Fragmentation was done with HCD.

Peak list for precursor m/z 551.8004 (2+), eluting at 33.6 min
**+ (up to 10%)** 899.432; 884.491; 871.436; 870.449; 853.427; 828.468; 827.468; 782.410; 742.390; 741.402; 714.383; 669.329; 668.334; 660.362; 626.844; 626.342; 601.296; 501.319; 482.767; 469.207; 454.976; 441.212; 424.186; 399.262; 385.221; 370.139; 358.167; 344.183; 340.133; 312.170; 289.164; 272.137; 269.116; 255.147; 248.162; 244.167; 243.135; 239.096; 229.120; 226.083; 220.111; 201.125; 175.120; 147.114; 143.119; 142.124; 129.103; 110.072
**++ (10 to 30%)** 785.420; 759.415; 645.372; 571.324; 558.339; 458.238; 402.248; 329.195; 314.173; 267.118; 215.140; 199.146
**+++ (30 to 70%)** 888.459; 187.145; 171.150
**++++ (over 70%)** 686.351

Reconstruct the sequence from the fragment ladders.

At charge 2+, a precursor m/z of 551.8004 gives a neutral mass of 1101.586 Da.

y-ion ladder, read starting at the C-terminus, from H2O plus a proton (19.018):
y1 175.120: +156.102 = R
y2 289.164: +114.044 = N
y3 402.248: +113.084 = L/I
y4 501.319: +99.071 = V
y5 558.339: +57.020 = G
y6 645.372: +87.033 = S
y7 759.415: +114.043 = N
y8 888.459: +129.044 = E
The gap from the last y ion to the whole peptide (MH+) is 214.13, which corresponds to perhaps L/I + T (order unknown)

b fragments, read from the N-terminus, starting with one proton (1.007):
b2 215.140: +214.133 = perhaps L/I + T (order unknown)
b3 344.183: +129.043 = E

The steps fix [214.133 Da]ENSGVLNR, where a mass stands for residues that they leave open. L stands for leucine or isoleucine, which have the same mass.

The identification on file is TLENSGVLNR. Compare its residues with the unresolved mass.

TL accounts for the 214.133 gap (calc. 214.132).
Whole peptide: calculated 1101.578 Da, measured 1101.586.

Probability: 99%
Peak assignments:
mz,ion
175.120,y1
289.164,y2
402.248,y3
501.319,y4
558.339,y5
645.372,y6
759.415,y7
888.459,y8
215.140,b2
344.183,b3
272.137,y2-NH3
385.221,y3-NH3
741.402,y7-H2O
742.390,y7-NH3
870.449,y8-H2O
871.436,y8-NH3
187.145,a2
243.135,int(LE)